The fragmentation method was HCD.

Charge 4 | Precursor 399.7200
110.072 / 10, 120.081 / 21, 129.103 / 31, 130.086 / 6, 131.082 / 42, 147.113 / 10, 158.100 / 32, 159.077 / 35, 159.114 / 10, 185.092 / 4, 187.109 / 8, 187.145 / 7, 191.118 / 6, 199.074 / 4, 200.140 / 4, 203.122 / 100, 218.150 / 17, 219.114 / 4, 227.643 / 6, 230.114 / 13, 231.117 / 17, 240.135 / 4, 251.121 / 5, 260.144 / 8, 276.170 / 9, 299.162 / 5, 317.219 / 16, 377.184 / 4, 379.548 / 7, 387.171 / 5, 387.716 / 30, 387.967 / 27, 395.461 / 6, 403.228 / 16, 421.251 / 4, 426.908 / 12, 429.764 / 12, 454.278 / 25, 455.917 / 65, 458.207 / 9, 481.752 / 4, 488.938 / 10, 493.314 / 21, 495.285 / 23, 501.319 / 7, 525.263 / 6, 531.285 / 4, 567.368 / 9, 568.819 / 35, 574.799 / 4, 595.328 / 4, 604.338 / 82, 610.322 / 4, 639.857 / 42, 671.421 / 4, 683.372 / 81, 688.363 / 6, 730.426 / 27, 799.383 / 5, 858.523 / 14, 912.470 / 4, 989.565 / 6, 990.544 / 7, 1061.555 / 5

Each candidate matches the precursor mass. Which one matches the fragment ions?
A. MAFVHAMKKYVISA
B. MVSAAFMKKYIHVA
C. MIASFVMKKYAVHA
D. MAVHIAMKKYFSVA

B, which is MVSAAFMKKYIHVA.

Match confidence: probable
Annotation:
730.426: y6
858.523: y7
429.764: y7²⁺
989.565: y8
495.285: y8²⁺
568.819: y9²⁺
379.548: y9³⁺
604.338: y10²⁺
403.228: y10³⁺
639.857: y11²⁺
426.908: y11³⁺
683.372: y12²⁺
455.917: y12³⁺
488.938: y13³⁺
231.117: b2
421.251: y7-NH3²⁺
203.122: a2
395.461: precursor-NH3⁴⁺
131.082: internal SA-CO
159.077: internal SA
159.114: internal VS-CO
187.109: internal VS
191.118: internal AF-CO
219.114: internal AF
230.114: internal SAA
260.144: internal MK
377.184: internal SAAF
110.072: immonium H
120.081: immonium F